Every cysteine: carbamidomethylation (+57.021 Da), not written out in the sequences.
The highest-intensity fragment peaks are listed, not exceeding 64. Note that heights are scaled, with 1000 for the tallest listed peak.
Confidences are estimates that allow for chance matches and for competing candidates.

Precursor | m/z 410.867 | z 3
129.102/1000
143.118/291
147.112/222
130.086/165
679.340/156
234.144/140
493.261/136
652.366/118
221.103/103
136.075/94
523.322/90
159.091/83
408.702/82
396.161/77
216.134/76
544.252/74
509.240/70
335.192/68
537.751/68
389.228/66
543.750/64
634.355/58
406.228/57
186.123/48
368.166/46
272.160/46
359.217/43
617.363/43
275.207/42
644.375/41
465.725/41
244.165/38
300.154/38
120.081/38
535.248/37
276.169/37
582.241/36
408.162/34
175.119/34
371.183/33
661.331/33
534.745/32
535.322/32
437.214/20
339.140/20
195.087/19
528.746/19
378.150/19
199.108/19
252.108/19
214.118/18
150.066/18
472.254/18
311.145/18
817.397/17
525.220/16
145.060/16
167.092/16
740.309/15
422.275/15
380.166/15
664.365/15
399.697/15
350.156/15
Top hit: unknown

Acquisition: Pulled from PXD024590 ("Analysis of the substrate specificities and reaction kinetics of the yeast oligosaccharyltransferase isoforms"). The sample comes from Saccharomyces cerevisiae. Sample conditions: strain: BY4742 derivative; material: purified oligosaccharyltransferase complex; genotype: OST3 complex only (ost6 deletion, OST3 overexpression, OST4-1D4 tag); extract: tryptic peptides, EndoH deglycosylated. Enzyme used for proteolysis: trypsin. The spectra come from Q Exactive, and fragmentation was by HCD.